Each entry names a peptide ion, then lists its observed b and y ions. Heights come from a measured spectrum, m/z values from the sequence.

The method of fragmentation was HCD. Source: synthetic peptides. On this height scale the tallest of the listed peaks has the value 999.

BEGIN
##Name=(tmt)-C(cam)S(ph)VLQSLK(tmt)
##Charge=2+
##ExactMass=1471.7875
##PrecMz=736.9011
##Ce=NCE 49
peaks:
376.276[999] (y1)
390.201[979] (b1)
489.360[300] (y2)
576.392[310] (y3)
704.450[130] (y4)
END

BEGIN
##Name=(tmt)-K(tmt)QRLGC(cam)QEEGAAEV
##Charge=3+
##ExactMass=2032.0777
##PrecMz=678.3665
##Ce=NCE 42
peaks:
118.086[300] (y1)
247.129[30] (y2)
294.218[20] (b1++)
318.166[10] (y3)
358.247[10] (b2++)
436.298[80] (b3++)
492.840[20] (b4++)
521.350[30] (b5++)
587.428[50] (b1)
601.366[90] (b6++)
665.395[140] (b7++)
715.487[20] (b2)
729.916[350] (b8++)
794.438[519] (b9++)
822.948[999] (b10++)
858.467[340] (b11++)
893.985[60] (b12++)
958.507[20] (b13++)
END

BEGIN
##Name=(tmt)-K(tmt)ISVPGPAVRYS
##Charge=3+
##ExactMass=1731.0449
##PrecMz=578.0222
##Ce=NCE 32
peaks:
269.113[40] (y2)
294.218[140] (b1++)
346.690[110] (y6++)
350.760[150] (b2++)
394.276[999] (b3++)
423.727[250] (y8++)
425.214[20] (y3)
443.810[819] (b4++)
492.336[30] (b5++)
520.847[220] (b6++)
524.283[20] (y4)
587.428[30] (b1)
595.320[30] (y5)
604.892[200] (b8++)
654.426[50] (b9++)
692.373[80] (y6)
700.512[20] (b2)
749.394[120] (y7)
846.447[529] (y8)
886.613[80] (b4)
945.515[30] (y9)
1032.547[40] (y10)
1145.631[20] (y11)
END

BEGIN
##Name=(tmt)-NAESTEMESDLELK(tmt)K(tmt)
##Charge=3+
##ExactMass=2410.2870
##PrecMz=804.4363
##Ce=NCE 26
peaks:
344.213[110] (b1)
367.270[60] (y2++)
376.276[240] (y1)
415.250[60] (b2)
423.812[250] (y3++)
488.334[80] (y4++)
544.293[140] (b3)
544.876[999] (y5++)
602.389[60] (y6++)
631.325[60] (b4)
645.905[210] (y7++)
710.427[50] (y8++)
732.373[50] (b5)
733.534[90] (y2)
775.947[180] (y9++)
840.468[50] (y10++)
846.618[70] (y3)
861.415[180] (b6)
890.992[80] (y11++)
934.508[190] (y12++)
975.660[70] (y4)
992.456[50] (b7)
999.029[110] (y13++)
1018.517[190] (b14++)
1034.548[170] (y14++)
1088.744[20] (y5)
1121.498[90] (b8)
1203.771[20] (y6)
1208.530[30] (b9)
1290.803[20] (y7)
1323.557[300] (b10)
1436.641[20] (b11)
1565.684[50] (b12)
END

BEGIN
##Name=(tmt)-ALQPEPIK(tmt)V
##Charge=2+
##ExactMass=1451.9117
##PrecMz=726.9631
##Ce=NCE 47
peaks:
301.207[999] (b1)
414.291[480] (b2)
475.344[220] (y2)
542.350[280] (b3)
588.428[30] (y3)
639.403[10] (b4)
685.481[200] (y4)
768.445[40] (b5)
814.524[20] (y5)
911.576[40] (y6)
END

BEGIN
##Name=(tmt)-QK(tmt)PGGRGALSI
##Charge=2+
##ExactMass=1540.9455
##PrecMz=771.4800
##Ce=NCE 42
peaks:
132.102[62] (y1)
219.134[156] (y2)
358.229[718] (b1)
463.795[83] (b5++)
541.845[281] (b6++)
570.356[83] (b7++)
592.869[135] (y10++)
605.875[239] (b8++)
616.378[104] (y6)
662.417[198] (b9++)
673.399[94] (y7)
705.933[375] (b10++)
730.421[83] (y8)
827.473[999] (y9)
926.582[73] (b5)
1184.731[312] (y10)
END

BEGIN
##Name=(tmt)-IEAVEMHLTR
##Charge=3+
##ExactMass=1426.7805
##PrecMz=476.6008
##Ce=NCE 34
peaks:
175.119[190] (y1)
263.658[180] (y4++)
276.167[70] (y2)
329.179[70] (y5++)
343.254[130] (b1)
389.251[210] (y3)
393.700[20] (y6++)
443.234[10] (y7++)
472.297[140] (b2)
520.276[20] (b7++)
526.310[230] (y4)
543.334[330] (b3)
642.402[999] (b4)
657.350[120] (y5)
771.445[210] (b5)
786.393[110] (y6)
902.485[50] (b6)
END

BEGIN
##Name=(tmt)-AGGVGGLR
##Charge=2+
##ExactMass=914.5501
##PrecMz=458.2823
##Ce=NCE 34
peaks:
175.119[869] (y1)
288.203[70] (y2)
301.207[150] (b1)
358.229[60] (b2)
402.246[50] (y4)
415.250[200] (b3)
514.319[160] (b4)
558.336[110] (y6)
571.340[180] (b5)
615.357[270] (y7)
628.362[999] (b6)
741.446[360] (b7)
END

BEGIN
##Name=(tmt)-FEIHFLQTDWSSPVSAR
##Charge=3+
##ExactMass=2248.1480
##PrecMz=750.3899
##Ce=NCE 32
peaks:
175.119[40] (y1)
246.156[10] (y2)
333.188[30] (y3)
377.239[10] (b1)
378.716[999] (b4++)
452.250[599] (b5++)
506.281[120] (b2)
508.792[220] (b6++)
529.309[120] (y5)
572.821[230] (b7++)
616.341[120] (y6)
619.365[280] (b3)
623.345[30] (b8++)
680.859[240] (b9++)
703.373[210] (y7)
756.424[190] (b4)
773.898[20] (b10++)
817.414[20] (b11++)
889.453[160] (y8)
903.493[50] (b5)
1004.480[100] (y9)
1016.577[30] (b6)
1105.527[150] (y10)
1233.586[90] (y11)
1346.670[50] (y12)
END